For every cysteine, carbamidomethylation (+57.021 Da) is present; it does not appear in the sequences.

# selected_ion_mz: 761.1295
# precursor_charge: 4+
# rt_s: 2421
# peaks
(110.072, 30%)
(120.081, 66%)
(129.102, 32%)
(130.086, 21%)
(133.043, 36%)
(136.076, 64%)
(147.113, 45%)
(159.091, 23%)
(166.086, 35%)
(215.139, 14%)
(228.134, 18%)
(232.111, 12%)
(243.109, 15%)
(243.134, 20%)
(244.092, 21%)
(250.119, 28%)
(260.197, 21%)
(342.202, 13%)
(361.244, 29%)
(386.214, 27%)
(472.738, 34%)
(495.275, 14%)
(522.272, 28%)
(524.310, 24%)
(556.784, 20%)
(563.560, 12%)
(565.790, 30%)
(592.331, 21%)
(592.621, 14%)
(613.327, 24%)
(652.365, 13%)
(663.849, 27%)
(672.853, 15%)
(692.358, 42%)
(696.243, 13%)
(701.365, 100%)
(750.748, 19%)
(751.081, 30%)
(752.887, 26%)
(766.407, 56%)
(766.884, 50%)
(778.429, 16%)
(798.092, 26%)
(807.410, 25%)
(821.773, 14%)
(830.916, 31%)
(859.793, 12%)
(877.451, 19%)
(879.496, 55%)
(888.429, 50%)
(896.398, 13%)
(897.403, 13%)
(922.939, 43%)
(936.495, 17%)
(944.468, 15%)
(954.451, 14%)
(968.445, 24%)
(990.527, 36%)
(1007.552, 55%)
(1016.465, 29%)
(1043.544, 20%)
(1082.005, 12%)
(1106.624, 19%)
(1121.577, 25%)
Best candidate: RPTVESHHVSITGMQDCVQLNQYTLK - 99%
Chemical formula: C129H209N39O42S2
Calculated mass: 3040.4859 Da
Precursor mass error: +1.0 ppm
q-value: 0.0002
Source protein: Calcium/calmodulin-dependent protein kinase kinase 2 (CAMKK2, Q96RR4)
Neutral mass: 3040.489 Da
Stretches of unproven order: R1-H7, I11-T12
Fragment ions: immonium H at 110.072, y1-H2O at 129.102, y1-NH3 at 130.086, immonium C(cam) at 133.043, immonium Y at 136.076, y1 at 147.113, internal IT at 215.139, internal VQ at 228.134, internal NQ at 243.109, internal QD at 244.092, y2 at 260.197, y3 at 361.244, b8++ at 472.738, y8-H2O++ at 495.275, b9++ at 522.272, y4 at 524.310, b10-H2O++ at 556.784, b10++ at 565.790, b16+++ at 592.621, b11-H2O++ at 613.327, y5 at 652.365, b12-H2O++ at 663.849, b12++ at 672.853, b13-H2O++ at 692.358, b13++ at 701.365, y6 at 766.407, b14++ at 766.884, b7 at 807.410, b15++ at 830.916, y7 at 879.496, b16++ at 888.429, b8 at 944.468, b17++ at 968.445, y8-NH3 at 990.527, y8 at 1007.552, b9 at 1043.544, b19++ at 1082.005, y9 at 1106.624

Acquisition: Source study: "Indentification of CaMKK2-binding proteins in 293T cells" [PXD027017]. The sample was prepared from Homo sapiens. Sample details: strain: HEK293T; material: cells; genotype: overexpression of Flag-CaMKK2; treatment: pull-down with bait Flag-CaMKK2; extract: anti-Flag immunoprecipitate. The digestion used trypsin. Mass spectrometer Q Exactive, fragmentation HCD.